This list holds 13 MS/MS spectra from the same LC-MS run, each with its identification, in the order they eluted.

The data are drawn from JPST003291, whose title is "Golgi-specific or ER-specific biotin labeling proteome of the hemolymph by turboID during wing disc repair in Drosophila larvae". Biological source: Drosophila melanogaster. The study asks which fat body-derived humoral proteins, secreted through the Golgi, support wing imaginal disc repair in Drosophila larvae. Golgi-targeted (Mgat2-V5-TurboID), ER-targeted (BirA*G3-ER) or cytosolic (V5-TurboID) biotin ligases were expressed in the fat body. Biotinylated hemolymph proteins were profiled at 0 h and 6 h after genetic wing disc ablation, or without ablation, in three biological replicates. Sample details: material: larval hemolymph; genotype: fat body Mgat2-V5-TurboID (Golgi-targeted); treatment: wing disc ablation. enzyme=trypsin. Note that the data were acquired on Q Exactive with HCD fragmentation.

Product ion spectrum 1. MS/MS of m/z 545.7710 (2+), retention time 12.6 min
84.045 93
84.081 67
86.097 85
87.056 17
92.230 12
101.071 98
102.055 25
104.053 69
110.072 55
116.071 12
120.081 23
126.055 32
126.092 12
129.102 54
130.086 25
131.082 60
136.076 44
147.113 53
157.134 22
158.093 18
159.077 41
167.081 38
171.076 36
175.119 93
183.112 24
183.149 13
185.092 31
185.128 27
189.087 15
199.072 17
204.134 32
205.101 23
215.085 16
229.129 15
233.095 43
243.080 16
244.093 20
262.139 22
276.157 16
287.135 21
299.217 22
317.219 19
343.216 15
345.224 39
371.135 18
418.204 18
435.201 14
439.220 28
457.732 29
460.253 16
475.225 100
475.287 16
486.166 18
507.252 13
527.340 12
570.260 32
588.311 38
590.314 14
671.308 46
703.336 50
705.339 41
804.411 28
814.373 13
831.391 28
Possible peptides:
1) SAQVDDSALGK (99%)
Ion assignments: 147.113 -> y(1), 204.134 -> y(2), 317.219 -> y(3), 475.287 -> y(5), 590.314 -> y(6), 705.339 -> y(7), 804.411 -> y(8), 159.077 -> b(2), 287.135 -> b(3), 129.102 -> y(1)-H2O, 130.086 -> y(1)-NH3, 457.732 -> y(9)-H2O++, 131.082 -> a(2), 84.045 -> Imm-Q-NH3, 84.081 -> Imm-K-NH3, 86.097 -> Imm-L/I, 101.071 -> Imm-Q

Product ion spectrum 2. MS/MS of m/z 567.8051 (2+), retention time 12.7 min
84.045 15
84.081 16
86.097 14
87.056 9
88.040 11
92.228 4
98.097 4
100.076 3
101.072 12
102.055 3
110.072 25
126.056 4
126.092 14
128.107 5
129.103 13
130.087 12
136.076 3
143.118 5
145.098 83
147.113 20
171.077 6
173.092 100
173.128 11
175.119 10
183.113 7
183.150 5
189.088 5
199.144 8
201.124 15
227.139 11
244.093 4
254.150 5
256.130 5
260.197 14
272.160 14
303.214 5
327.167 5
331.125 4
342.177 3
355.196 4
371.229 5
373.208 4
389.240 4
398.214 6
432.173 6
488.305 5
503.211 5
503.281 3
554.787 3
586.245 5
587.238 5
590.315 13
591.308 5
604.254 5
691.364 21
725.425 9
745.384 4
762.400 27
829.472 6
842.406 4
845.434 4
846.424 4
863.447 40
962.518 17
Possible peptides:
1) TAVTATSNEIK (99%)
Ion assignments: 147.113 -> y(1), 260.197 -> y(2), 389.240 -> y(3), 503.281 -> y(4), 590.315 -> y(5), 691.364 -> y(6), 762.400 -> y(7), 863.447 -> y(8), 962.518 -> y(9), 173.092 -> b(2), 272.160 -> b(3), 373.208 -> b(4), 129.103 -> y(1)-H2O, 130.087 -> y(1)-NH3, 371.229 -> y(3)-H2O, 845.434 -> y(8)-H2O, 846.424 -> y(8)-NH3, 254.150 -> b(3)-H2O, 355.196 -> b(4)-H2O, 145.098 -> a(2), 171.077 -> int. TS-H2O, 173.128 -> int. VT-CO, 183.113 -> int. VT-H2O, 189.088 -> int. TS, 201.124 -> int. VT, 244.093 -> int. NE, 331.125 -> int. SNE, 432.173 -> int. TSNE, 84.045 -> Imm-E-H2O, 84.081 -> Imm-K-NH3, 86.097 -> Imm-L/I, 87.056 -> Imm-N, 102.055 -> Imm-E

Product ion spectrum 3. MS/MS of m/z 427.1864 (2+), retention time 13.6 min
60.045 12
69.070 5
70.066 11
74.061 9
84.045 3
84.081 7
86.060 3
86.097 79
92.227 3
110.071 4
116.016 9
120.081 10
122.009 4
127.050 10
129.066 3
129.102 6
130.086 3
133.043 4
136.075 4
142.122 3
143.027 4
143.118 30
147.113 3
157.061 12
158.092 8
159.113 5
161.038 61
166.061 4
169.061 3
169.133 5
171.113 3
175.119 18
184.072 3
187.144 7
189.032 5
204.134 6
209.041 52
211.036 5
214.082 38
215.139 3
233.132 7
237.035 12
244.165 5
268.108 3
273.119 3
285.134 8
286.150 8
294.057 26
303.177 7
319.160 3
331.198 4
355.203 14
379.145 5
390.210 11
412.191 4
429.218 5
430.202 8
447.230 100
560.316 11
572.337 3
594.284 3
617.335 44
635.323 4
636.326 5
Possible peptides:
1) SC[+45.9877]GIGSGAR (90%)
Ion assignments: 175.119 -> y(1), 303.177 -> y(3), 390.210 -> y(4), 447.230 -> y(5), 560.316 -> y(6), 617.335 -> y(7), 237.035 -> b(2), 294.057 -> b(3), 158.092 -> y(1)-NH3, 286.150 -> y(3)-NH3, 429.218 -> y(5)-H2O, 430.202 -> y(5)-NH3, 60.045 -> a(1), 209.041 -> a(2), 129.066 -> int. GA, 143.118 -> int. GI-CO, 171.113 -> int. GI, 273.119 -> int. GSGA, 86.097 -> Imm-L/I

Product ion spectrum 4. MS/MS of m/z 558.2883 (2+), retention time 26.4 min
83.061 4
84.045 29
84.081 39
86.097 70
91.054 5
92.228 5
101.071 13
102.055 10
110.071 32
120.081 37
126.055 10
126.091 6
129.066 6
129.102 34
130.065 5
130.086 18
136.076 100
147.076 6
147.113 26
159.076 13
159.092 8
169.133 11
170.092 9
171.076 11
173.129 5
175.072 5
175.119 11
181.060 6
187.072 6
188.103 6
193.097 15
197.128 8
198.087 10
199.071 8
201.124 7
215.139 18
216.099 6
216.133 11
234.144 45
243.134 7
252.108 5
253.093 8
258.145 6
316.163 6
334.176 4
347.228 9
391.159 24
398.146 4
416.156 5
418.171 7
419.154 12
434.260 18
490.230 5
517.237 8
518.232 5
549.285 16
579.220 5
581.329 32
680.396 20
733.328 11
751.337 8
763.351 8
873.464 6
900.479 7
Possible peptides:
1) QSGYVFSISK (99%)
Ion assignments: 147.113 -> y(1), 234.144 -> y(2), 347.228 -> y(3), 434.260 -> y(4), 581.329 -> y(5), 680.396 -> y(6), 900.479 -> y(8), 216.099 -> b(2), 129.102 -> y(1)-H2O, 130.086 -> y(1)-NH3, 216.133 -> y(2)-H2O, 198.087 -> b(2)-H2O, 199.071 -> b(2)-NH3, 418.171 -> b(4)-H2O, 419.154 -> b(4)-NH3, 517.237 -> b(5)-H2O, 751.337 -> b(7)-H2O, 101.071 -> a(1), 188.103 -> a(2), 549.285 -> p-H2O++, 173.129 -> int. SI-CO, 201.124 -> int. SI, 316.163 -> int. VFS-H2O, 334.176 -> int. VFS, 84.045 -> Imm-Q-NH3, 84.081 -> Imm-K-NH3, 86.097 -> Imm-L/I, 120.081 -> Imm-F, 136.076 -> Imm-Y

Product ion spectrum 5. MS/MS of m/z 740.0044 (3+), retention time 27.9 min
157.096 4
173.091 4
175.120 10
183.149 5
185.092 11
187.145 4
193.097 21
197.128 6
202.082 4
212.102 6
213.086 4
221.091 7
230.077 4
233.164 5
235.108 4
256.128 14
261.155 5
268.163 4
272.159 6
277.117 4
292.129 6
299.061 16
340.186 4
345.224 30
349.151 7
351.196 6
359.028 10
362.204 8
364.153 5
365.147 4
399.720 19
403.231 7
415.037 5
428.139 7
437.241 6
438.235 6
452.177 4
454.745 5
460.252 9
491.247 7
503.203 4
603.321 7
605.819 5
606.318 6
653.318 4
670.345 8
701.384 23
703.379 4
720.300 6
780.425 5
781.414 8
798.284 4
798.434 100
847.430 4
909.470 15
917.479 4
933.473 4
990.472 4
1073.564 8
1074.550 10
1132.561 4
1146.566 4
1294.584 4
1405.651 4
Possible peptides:
1) GYQTSFESN[+0.9840]GGYQPPLETNK (90%)
Ion assignments: 261.155 -> y(2), 362.204 -> y(3), 491.247 -> y(4), 701.384 -> y(6), 351.196 -> y(6)++, 798.434 -> y(7), 399.720 -> y(7)++, 1146.566 -> y(10), 1405.651 -> y(13), 221.091 -> b(2), 349.151 -> b(3), 173.091 -> y(3)-NH3++, 780.425 -> y(7)-H2O, 781.414 -> y(7)-NH3, 909.470 -> y(8)-NH3, 454.745 -> y(8)-H2O++, 193.097 -> a(2), 230.077 -> int. N[+0.9840]GG, 235.108 -> int. SF, 277.117 -> int. FE, 292.129 -> int. YQ, 340.186 -> int. PLE, 364.153 -> int. SFE, 437.241 -> int. PPLE

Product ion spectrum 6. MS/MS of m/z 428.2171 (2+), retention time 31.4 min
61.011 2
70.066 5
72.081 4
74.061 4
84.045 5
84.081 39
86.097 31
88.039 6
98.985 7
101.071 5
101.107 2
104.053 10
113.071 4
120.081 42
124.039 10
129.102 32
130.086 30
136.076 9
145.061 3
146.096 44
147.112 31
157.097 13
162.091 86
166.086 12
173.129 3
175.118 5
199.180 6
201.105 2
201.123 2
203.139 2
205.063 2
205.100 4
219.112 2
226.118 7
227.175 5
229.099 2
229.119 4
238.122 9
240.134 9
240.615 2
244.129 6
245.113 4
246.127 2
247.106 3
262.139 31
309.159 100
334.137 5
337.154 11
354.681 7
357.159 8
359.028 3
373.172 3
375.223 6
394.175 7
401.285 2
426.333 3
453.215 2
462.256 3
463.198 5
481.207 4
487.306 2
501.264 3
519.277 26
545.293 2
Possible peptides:
1) [+26.0157]-FYGSLDK (85%)
Ion assignments: 147.112 -> y(1), 262.139 -> y(2), 375.223 -> y(3), 462.256 -> y(4), 519.277 -> y(5), 337.154 -> b(2), 394.175 -> b(3), 481.207 -> b(4), 129.102 -> y(1)-H2O, 130.086 -> y(1)-NH3, 244.129 -> y(2)-H2O, 245.113 -> y(2)-NH3, 501.264 -> y(5)-H2O, 463.198 -> b(4)-H2O, 146.096 -> a(1), 309.159 -> a(2), 453.215 -> a(4), 145.061 -> int. GS, 173.129 -> int. SL-CO, 201.123 -> int. SL, 229.119 -> int. LD, 373.172 -> int. GSLD, 84.081 -> Imm-K-NH3, 86.097 -> Imm-L/I, 88.039 -> Imm-D, 101.107 -> Imm-K, 120.081 -> Imm-F, 136.076 -> Imm-Y

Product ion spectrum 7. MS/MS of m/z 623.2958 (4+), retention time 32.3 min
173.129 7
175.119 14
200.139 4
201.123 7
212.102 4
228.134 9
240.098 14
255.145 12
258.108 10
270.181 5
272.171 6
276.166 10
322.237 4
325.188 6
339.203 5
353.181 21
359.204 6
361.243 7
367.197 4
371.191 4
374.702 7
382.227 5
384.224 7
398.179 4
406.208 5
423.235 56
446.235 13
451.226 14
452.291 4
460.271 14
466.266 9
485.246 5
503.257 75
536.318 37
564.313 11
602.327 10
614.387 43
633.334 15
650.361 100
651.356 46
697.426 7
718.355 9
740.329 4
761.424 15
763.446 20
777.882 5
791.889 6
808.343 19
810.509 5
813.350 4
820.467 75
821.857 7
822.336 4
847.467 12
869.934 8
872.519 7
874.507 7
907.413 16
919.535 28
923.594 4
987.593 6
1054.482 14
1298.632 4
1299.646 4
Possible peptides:
1) LEAHLSPVYSSNHFVGC[+45.9877]VGSSPR at M+1 (90%)
Ion assignments: 175.119 -> y(1), 272.171 -> y(2), 359.204 -> y(3), 446.235 -> y(4), 503.257 -> y(5), 602.327 -> y(6), 808.343 -> y(8), 907.413 -> y(9), 1054.482 -> y(10), 740.329 -> y(14)++, 821.857 -> y(15)++, 451.226 -> b(4), 564.313 -> b(5), 374.702 -> b(7)++, 847.467 -> b(8), 1298.632 -> b(12), 718.355 -> b(13)++, 791.889 -> b(14)++, 869.934 -> b(16)++, 255.145 -> y(2)-NH3, 485.246 -> y(5)-H2O, 813.350 -> y(15)-NH3++, 633.334 -> b(6)-H2O, 423.235 -> a(4), 536.318 -> a(5), 1299.646 -> b(12) isotope

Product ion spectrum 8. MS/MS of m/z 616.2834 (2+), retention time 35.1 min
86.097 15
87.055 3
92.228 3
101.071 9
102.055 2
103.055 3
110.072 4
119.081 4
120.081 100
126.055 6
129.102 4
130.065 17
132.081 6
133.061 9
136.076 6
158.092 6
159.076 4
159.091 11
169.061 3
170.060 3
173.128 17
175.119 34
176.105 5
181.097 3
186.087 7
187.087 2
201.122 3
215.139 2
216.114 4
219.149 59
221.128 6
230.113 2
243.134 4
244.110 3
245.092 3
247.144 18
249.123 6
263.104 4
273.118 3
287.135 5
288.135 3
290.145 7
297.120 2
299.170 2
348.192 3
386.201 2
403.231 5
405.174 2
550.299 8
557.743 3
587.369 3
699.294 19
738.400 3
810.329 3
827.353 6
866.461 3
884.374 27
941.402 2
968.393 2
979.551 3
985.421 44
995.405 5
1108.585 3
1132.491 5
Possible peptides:
1) VFTGQC[+45.9877]FIDR (90%)
Ion assignments: 175.119 -> y(1), 290.145 -> y(2), 403.231 -> y(3), 550.299 -> y(4), 699.294 -> y(5), 827.353 -> y(6), 884.374 -> y(7), 985.421 -> y(8), 1132.491 -> y(9), 247.144 -> b(2), 348.192 -> b(3), 158.092 -> y(1)-NH3, 273.118 -> y(2)-NH3, 386.201 -> y(3)-NH3, 810.329 -> y(6)-NH3, 405.174 -> y(6)-H2O++, 968.393 -> y(8)-NH3, 557.743 -> y(9)-H2O++, 219.149 -> a(2), 159.076 -> int. TG, 186.087 -> int. GQ, 221.128 -> int. FT-CO, 249.123 -> int. FT, 287.135 -> int. TGQ, 86.097 -> Imm-L/I, 101.071 -> Imm-Q, 120.081 -> Imm-F

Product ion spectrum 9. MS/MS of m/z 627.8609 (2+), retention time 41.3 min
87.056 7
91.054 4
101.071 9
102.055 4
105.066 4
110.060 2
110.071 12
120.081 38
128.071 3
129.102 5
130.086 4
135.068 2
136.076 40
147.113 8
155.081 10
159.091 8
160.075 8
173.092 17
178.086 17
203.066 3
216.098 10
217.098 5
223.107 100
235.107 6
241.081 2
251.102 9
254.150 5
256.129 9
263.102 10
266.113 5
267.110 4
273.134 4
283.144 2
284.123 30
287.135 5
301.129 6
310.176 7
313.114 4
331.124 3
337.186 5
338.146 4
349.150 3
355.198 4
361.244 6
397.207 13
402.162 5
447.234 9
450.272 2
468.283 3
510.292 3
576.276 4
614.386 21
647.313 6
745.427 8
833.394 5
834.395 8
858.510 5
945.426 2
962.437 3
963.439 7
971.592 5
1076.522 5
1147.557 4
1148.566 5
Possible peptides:
1) [+26.0157]-EQLLMPGVTLK (90%)
Ion assignments: 147.113 -> y(1), 361.244 -> y(3), 614.386 -> y(6), 745.427 -> y(7), 858.510 -> y(8), 971.592 -> y(9), 284.123 -> b(2), 397.207 -> b(3), 510.292 -> b(4), 129.102 -> y(1)-H2O, 130.086 -> y(1)-NH3, 266.113 -> b(2)-H2O, 128.071 -> a(1), 256.129 -> a(2), 254.150 -> int. PGV, 355.198 -> int. PGVT, 468.283 -> int. PGVTL, 101.071 -> Imm-Q, 102.055 -> Imm-E

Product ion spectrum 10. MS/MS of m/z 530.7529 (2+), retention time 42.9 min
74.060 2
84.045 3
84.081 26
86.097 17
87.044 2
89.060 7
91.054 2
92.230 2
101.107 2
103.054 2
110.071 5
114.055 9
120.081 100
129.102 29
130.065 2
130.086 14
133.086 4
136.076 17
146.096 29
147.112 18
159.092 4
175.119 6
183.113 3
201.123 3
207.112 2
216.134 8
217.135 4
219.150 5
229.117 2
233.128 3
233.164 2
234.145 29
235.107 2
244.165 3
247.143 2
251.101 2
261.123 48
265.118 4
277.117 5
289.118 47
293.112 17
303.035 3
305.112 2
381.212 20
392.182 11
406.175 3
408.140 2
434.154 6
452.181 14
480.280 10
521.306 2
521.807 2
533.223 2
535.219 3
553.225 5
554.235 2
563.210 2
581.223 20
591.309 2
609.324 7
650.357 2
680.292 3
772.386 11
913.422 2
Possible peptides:
1) [+26.0157]-FDYEVFSK (85%)
Ion assignments: 147.112 -> y(1), 234.145 -> y(2), 381.212 -> y(3), 480.280 -> y(4), 609.324 -> y(5), 772.386 -> y(6), 289.118 -> b(2), 452.181 -> b(3), 581.223 -> b(4), 680.292 -> b(5), 129.102 -> y(1)-H2O, 130.086 -> y(1)-NH3, 216.134 -> y(2)-H2O, 591.309 -> y(5)-H2O, 563.210 -> b(4)-H2O, 146.096 -> a(1), 261.123 -> a(2), 553.225 -> a(4), 201.123 -> int. EV-CO, 207.112 -> int. FS-CO, 219.150 -> int. VF-CO, 229.117 -> int. EV, 235.107 -> int. FS, 247.143 -> int. VF, 265.118 -> int. YE-CO, 293.112 -> int. YE, 392.182 -> int. YEV, 408.140 -> int. DYE, 84.045 -> Imm-E-H2O, 84.081 -> Imm-K-NH3, 101.107 -> Imm-K, 120.081 -> Imm-F, 136.076 -> Imm-Y

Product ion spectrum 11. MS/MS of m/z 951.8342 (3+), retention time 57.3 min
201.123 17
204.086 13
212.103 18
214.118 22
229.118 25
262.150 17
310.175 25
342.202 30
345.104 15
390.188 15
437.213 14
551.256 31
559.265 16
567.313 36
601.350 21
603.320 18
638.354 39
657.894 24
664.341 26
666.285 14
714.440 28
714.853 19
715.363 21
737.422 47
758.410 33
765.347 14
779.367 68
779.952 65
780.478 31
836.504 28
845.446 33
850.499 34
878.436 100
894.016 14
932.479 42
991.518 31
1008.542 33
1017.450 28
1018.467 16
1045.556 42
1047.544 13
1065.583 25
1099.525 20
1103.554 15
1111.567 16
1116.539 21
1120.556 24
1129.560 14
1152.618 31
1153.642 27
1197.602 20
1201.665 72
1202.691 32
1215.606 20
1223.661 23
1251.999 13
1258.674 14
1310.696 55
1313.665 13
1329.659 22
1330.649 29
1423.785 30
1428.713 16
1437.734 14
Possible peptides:
1) LATGDGPNYQVVNVISASSQLVAGSLYK at M+2 (99%)
Ion assignments: 310.175 -> y(2), 567.313 -> y(5), 638.354 -> y(6), 737.422 -> y(7), 850.499 -> y(8), 1065.583 -> y(10), 1152.618 -> y(11), 1223.661 -> y(12), 1310.696 -> y(13), 1423.785 -> y(14), 1017.450 -> b(10), 1116.539 -> b(11), 1215.606 -> b(12), 1329.659 -> b(13), 1428.713 -> b(14), 603.320 -> y(12)-H2O++, 1099.525 -> b(11)-NH3, 1197.602 -> b(12)-H2O

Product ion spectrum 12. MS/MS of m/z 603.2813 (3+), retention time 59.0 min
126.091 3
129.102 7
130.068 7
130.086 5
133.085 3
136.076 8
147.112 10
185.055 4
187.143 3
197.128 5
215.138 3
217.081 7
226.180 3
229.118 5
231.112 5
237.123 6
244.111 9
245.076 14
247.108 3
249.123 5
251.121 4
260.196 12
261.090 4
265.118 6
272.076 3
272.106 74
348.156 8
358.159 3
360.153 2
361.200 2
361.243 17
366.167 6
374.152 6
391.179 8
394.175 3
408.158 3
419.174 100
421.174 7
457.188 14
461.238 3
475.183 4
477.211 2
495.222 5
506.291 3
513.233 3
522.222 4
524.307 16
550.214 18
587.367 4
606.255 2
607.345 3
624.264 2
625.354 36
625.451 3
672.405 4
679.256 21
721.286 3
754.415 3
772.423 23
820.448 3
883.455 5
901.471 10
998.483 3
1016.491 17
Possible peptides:
1) [+26.0157]-MNFMEIDEFTYTLK (90%)
Ion assignments: 147.112 -> y(1), 260.196 -> y(2), 361.243 -> y(3), 524.307 -> y(4), 625.354 -> y(5), 772.423 -> y(6), 901.471 -> y(7), 1016.491 -> y(8), 272.106 -> b(2), 419.174 -> b(3), 550.214 -> b(4), 679.256 -> b(5), 129.102 -> y(1)-H2O, 130.086 -> y(1)-NH3, 506.291 -> y(4)-H2O, 607.345 -> y(5)-H2O, 754.415 -> y(6)-H2O, 883.455 -> y(7)-H2O, 998.483 -> y(8)-H2O, 130.068 -> a(1), 244.111 -> a(2), 391.179 -> a(3), 522.222 -> a(4), 187.143 -> int. TL-CO, 197.128 -> int. TL-H2O, 215.138 -> int. TL, 217.081 -> int. DE-CO, 229.118 -> int. ID, 231.112 -> int. FT-H2O, 237.123 -> int. TY-CO, 245.076 -> int. DE, 247.108 -> int. TY-H2O, 249.123 -> int. FT, 261.090 -> int. ME, 265.118 -> int. TY, 348.156 -> int. TYT-H2O, 358.159 -> int. EID, 366.167 -> int. TYT, 408.158 -> int. FME, 513.233 -> int. FTYT, 136.076 -> Imm-Y

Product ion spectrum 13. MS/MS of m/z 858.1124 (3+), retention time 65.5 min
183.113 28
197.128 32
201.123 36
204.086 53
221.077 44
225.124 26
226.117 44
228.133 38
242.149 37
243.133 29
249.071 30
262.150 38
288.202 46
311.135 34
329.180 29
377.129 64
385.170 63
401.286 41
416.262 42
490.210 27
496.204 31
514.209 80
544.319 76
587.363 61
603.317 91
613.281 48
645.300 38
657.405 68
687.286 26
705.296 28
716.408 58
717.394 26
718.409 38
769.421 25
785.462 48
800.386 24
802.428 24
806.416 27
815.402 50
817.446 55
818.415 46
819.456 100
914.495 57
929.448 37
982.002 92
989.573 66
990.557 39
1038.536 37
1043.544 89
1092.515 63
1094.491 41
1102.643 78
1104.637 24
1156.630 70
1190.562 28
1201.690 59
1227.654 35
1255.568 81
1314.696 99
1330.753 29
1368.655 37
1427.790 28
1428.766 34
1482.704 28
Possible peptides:
1) C[+45.9877]VQLSQIQAQISALEEQLQQIR (90%)
Ion assignments: 288.202 -> y(2), 416.262 -> y(3), 544.319 -> y(4), 657.405 -> y(5), 785.462 -> y(6), 914.495 -> y(7), 1043.544 -> y(8), 1156.630 -> y(9), 1227.654 -> y(10), 1314.696 -> y(11), 1427.790 -> y(12), 249.071 -> b(2), 377.129 -> b(3), 490.210 -> b(4), 705.296 -> b(6), 769.421 -> y(13)-H2O++, 687.286 -> b(6)-H2O, 800.386 -> b(7)-H2O, 221.077 -> a(2), 329.180 -> int. QLS